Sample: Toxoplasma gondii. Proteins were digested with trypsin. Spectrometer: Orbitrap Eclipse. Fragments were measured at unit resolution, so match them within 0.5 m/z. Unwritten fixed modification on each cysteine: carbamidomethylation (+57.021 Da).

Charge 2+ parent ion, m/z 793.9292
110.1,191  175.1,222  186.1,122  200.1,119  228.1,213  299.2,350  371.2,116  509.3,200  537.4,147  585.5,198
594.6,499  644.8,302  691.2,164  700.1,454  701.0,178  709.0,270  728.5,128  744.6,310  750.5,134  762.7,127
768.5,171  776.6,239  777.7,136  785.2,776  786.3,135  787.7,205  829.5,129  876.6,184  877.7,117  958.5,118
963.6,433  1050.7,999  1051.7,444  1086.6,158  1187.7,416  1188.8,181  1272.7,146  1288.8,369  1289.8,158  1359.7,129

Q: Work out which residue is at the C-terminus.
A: The residue is arginine (R).

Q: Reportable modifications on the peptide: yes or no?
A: No, none to report.

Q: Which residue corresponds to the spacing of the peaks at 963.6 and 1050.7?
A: gap=87.1; residue=serine (S); residue mass=87.0

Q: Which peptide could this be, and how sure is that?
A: VAQTHSSSSLTSLIR
Assignment confidence: 99%
Other candidates: none

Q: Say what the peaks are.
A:
mz,ion
110.1,H immonium
175.1,y(1)
299.2,b(3)
509.3,a(5)
537.4,b(5)
594.6,y(11)^2
644.8,y(12)^2
700.1,y(13)-H2O^2
709.0,y(13)^2
744.6,y(14)^2
785.2,parent-H2O^2
876.6,y(8)
877.7,y(8) isotope
963.6,y(9)
1050.7,y(10)
1051.7,y(10) isotope
1187.7,y(11)
1188.8,y(11) isotope
1288.8,y(12)
1289.8,y(12) isotope

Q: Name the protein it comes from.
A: Uncharacterized protein (TGME49_213388, S8F8Y2), residues 1033 to 1047.

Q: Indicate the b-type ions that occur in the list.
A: b3 and b5.

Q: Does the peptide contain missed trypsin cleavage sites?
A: No site was missed.